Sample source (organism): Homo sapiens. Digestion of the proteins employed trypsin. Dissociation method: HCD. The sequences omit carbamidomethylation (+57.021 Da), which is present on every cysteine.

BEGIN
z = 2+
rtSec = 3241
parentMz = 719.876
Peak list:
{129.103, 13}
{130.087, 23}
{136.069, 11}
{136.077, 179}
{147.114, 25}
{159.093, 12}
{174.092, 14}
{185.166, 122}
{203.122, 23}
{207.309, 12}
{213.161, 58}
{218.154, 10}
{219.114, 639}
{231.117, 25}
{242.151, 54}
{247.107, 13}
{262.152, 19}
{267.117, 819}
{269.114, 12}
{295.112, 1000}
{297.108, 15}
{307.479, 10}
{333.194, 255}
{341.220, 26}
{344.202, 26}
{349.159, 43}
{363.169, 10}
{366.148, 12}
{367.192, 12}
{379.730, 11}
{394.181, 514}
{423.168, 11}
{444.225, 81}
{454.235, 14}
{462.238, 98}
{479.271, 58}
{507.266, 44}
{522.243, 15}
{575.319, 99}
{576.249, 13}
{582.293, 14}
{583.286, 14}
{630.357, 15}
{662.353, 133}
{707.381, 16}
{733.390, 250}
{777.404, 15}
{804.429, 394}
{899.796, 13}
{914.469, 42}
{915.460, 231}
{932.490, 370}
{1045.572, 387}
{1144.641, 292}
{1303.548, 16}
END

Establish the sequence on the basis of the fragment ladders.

Precursor record: m/z 719.876 | charge 2+ | neutral mass 1437.737 Da.

y ladder (C-terminus first), start = water + proton (19.018):
y1 147.114: +128.096 = K
y2 333.194: +186.080 = W
y3 462.238: +129.044 = E
y4 575.319: +113.081 = L/I
y5 662.353: +87.034 = S
y6 733.390: +71.037 = A
y7 804.429: +71.039 = A
y8 932.490: +128.061 = Q
y9 1045.572: +113.082 = L/I
y10 1144.641: +99.069 = V
End of the y ladder to MH+: 294.10 = maybe F + M(+15.99), or M + Y; order not shown

b series | from N-terminus | start H+ (1.007):
b2 295.112: +294.105 = maybe F + M(+15.99), or M + Y; order not shown
b3 394.181: +99.069 = V
b4 507.266: +113.085 = L/I
b? 777.404: +270.138 = maybe N + R; order not shown

That gives [294.105 Da]VLQAASLEWK; these steps do not settle the rest. Leu and Ile weigh the same, so both are written L.

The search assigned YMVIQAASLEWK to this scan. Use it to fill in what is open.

294.105: YM, 294.104 by calculation
Total: 1437.733 Da calculated, 1437.737 Da from the precursor.

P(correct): 99%
Explained peaks:
m/z 129.103: y1-18
m/z 130.087: y1-17
m/z 136.077: immonium Y
m/z 147.114: y1
m/z 159.093: immonium W
m/z 185.166: int(VI-28)
m/z 203.122: int(MV-28)
m/z 213.161: int(VI)
m/z 231.117: int(MV)
m/z 242.151: int(IQ)
m/z 267.117: a2
m/z 295.112: b2
m/z 333.194: y2
m/z 341.220: int(VIQ)
m/z 344.202: int(MVI)
m/z 394.181: b3
m/z 444.225: y3-18
m/z 462.238: y3
m/z 479.271: a4
m/z 507.266: b4
m/z 575.319: y4
m/z 662.353: y5
m/z 733.390: y6
m/z 777.404: b7
m/z 804.429: y7
m/z 914.469: y8-18
m/z 915.460: y8-17
m/z 932.490: y8
m/z 1045.572: y9
m/z 1144.641: y10